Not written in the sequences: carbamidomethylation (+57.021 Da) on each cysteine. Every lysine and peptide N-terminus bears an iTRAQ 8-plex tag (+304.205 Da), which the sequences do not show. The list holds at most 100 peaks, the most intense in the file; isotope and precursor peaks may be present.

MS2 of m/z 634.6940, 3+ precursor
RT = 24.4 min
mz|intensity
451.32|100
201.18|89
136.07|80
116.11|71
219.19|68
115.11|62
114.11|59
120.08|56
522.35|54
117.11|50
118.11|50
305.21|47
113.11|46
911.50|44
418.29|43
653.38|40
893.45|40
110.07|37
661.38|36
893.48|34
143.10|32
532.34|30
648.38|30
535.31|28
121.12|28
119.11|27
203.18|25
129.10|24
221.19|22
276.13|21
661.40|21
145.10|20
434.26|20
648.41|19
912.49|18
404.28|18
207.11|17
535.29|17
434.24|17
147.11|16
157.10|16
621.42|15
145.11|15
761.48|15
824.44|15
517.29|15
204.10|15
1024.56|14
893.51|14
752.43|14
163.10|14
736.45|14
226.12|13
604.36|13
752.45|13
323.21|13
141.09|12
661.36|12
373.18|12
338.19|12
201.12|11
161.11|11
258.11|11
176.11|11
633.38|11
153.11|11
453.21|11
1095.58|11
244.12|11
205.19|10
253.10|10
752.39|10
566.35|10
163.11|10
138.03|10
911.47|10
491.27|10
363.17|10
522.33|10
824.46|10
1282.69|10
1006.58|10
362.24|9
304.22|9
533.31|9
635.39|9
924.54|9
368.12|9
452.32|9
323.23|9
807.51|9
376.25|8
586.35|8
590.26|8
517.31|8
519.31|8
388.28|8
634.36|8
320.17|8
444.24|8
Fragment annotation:
451.32,y1 +K
522.35,y2 +A
621.42,y3 +V
736.45,y4 +D
418.29,b1 +I
532.34,b2 +N
661.38,b3 +E
824.44,b4 +Y
911.47,b5 +S
1024.56,b6 +L
1095.58,b7 +A
893.45,b5-H2O
258.11,int AAD
136.07,Imm-Y
305.21,tag ion
113.11,reporter
114.11,reporter
115.11,reporter
116.11,reporter
117.11,reporter
118.11,reporter
119.11,reporter
121.12,reporter
452.32,y1 M+1
Rank 1: INEYSLAADVAK
Confidence: 99%
Elemental formula: C71[13C]14H140N20[15N]2O26 | Monoisotopic mass: 1901.0720 Da | Error: -6.2 ppm | Intensity explained: 42% | Cleavages seen: 11 of 11 | Residues whose order the peaks leave open: none

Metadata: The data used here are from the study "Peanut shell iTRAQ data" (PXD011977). Source organism: Arachis hypogaea. Conditions of this sample: run type: fraction series; material: shell; extract: high-pH reversed-phase peptide fraction; itraq channels: mixed treatment conditions. For digestion, trypsin was used. Mass spectrometer used: TripleTOF 5600.